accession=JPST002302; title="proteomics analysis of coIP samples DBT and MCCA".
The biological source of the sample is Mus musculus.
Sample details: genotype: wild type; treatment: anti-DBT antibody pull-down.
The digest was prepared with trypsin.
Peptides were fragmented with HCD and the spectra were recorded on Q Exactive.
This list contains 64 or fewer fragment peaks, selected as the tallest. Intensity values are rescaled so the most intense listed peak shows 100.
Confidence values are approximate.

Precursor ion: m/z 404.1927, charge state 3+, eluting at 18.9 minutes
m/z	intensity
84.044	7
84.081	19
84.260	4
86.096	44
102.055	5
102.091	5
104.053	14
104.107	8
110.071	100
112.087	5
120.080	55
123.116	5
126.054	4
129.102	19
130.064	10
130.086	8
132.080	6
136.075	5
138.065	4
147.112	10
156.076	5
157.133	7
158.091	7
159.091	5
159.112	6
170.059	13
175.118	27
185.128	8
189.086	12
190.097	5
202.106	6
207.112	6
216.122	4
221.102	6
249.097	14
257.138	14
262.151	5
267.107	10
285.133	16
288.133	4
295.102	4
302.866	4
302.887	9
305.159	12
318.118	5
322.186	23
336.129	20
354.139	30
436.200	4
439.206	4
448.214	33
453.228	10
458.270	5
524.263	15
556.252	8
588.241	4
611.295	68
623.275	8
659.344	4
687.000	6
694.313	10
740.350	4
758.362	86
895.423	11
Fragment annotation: 175.12 y1, 322.19 y2, 453.23 y3, 524.26 y4, 611.30 y5, 758.36 y6, 895.42 y7, 448.21 y7 2+, 556.25 y9 2+, 158.09 y1-NH3, 305.16 y2-NH3, 436.20 y3-NH3, 439.21 y7-H2O 2+, 159.11 a2, 249.10 internal-EH-H2O, 257.14 internal-HF-CO, 267.11 internal-EH, 285.13 internal-HF, 336.13 internal-SEH-H2O, 354.14 internal-SEH, 84.04 E-H2O immonium, 102.06 E immonium, 104.05 M immonium, 110.07 H immonium, 112.09 R-NH3 immonium, 120.08 F immonium
Peptide matches:
* VSEHFSAMFR, confident, 99%
Elemental formula: C54H79N15O15S | Monoisotopic mass: 1209.5601 Da | Precursor error: -3.1 ppm | Explained intensity: 67% | From protein: Tubulin beta-1 chain (Tubb1, A2AQ07) | Species: Mus musculus | Neutral mass: 1209.556 Da | Stretches of unproven order: S2-E3